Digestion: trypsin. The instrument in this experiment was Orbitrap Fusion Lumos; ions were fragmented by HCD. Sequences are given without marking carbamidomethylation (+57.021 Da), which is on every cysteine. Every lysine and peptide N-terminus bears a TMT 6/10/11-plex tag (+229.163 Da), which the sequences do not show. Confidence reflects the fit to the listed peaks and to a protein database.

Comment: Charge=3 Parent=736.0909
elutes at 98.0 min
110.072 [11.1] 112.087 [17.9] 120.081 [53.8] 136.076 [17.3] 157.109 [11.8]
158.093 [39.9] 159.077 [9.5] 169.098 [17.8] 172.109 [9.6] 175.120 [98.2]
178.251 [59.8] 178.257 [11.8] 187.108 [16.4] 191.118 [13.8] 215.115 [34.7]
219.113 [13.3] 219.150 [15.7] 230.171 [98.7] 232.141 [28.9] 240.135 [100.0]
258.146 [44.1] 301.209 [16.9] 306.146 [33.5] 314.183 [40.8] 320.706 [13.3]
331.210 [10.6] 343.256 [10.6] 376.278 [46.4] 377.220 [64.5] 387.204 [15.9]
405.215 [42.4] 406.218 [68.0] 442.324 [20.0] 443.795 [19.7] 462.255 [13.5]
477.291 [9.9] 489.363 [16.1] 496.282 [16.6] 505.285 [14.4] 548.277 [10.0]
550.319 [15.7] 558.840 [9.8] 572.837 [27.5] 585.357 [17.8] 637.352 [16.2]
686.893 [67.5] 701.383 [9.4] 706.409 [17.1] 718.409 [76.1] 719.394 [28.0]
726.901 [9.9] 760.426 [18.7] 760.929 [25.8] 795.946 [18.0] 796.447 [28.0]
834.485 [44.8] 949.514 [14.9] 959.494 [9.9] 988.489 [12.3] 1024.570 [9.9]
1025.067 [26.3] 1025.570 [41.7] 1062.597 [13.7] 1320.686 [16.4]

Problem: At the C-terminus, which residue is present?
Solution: Arginine (R).

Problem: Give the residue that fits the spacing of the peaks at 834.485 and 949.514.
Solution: Between the peaks lies a gap of 115.029, matching aspartate (D), for which the residue mass is 115.027.

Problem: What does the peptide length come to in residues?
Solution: A total of 15 residues.

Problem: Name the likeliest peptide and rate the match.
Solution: AIKDEEIDFAILQSR (confidence 99%)

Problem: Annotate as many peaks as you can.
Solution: 175.120 = y1, 834.485 = y7, 949.514 = y8, 1062.597 = y9, 1320.686 = y11, 301.209 = b1, 443.795 = b4^2, 572.837 = b6^2, 686.893 = b8^2, 760.426 = b9^2, 795.946 = b10^2, 157.109 = y1-18, 158.093 = y1-17, 112.087 = imm. R-17, 120.081 = imm. F, 230.171 = intact tag, 760.929 = b9^2 iso1, 796.447 = b10^2 iso1

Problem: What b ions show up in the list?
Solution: b1, b4, b6, b8, b9 and b10.

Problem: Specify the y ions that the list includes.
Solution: y1, y7, y8, y9 and y11.

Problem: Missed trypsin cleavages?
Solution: Yes: after K3 (1 in all).

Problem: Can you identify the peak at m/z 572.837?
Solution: Peak m/z 572.837 -> b6^2: the first 6 residues (AIKDEE), charge 2+.